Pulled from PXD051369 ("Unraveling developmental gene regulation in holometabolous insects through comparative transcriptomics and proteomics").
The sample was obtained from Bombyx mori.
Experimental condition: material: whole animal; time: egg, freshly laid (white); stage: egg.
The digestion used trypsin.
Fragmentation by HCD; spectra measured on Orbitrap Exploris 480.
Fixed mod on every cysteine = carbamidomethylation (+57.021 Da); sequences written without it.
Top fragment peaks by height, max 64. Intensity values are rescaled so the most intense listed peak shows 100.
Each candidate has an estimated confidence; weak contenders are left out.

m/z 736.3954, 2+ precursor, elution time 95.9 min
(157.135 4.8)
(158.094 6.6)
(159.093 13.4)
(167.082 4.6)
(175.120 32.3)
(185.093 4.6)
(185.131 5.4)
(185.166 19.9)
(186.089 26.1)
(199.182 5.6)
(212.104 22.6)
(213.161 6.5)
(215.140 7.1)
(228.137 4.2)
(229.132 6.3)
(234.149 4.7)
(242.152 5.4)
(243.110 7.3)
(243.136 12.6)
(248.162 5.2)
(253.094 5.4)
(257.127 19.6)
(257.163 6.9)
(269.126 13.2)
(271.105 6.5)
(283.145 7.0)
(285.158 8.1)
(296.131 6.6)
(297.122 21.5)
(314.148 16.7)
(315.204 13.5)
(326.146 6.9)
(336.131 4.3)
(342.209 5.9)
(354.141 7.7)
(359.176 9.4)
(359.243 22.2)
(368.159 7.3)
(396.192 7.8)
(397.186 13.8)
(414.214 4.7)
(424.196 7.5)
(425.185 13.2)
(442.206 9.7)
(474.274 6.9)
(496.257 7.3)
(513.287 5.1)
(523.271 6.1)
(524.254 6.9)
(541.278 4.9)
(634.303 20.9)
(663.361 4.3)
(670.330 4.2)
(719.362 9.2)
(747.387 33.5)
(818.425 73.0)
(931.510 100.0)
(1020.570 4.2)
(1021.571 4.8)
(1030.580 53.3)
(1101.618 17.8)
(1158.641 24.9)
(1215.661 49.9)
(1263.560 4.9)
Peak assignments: 175.12 = y1; 359.24 = y3; 474.27 = y4; 634.30 = y5; 747.39 = y6; 818.43 = y7; 931.51 = y8; 1030.58 = y9; 1101.62 = y10; 1158.64 = y11; 1215.66 = y12; 257.13 = b3; 314.15 = b4; 442.21 = b6; 541.28 = b7; 158.09 = y1-NH3; 663.36 = y13-H2O++; 297.12 = b4-NH3; 354.14 = b5-NH3; 424.20 = b6-H2O; 425.19 = b6-NH3; 523.27 = b7-H2O; 524.25 = b7-NH3; 229.13 = a3; 414.21 = a6; 157.14 = int LA-CO; 185.13 = int LA; 185.17 = int VL-CO; 186.09 = int GQ; 213.16 = int VL; 228.14 = int GAV; 243.11 = int GQG; 285.16 = int GGAV
Candidate peptides:
#1 AGQGGAVLALCDALR: 0.99
PTMs: only the fixed ones; Molecular formula: C61H106N20O20S; Error: +10.2 ppm; Explained intensity: 73%; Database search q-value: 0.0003; Precursor neutral mass: 1470.776 Da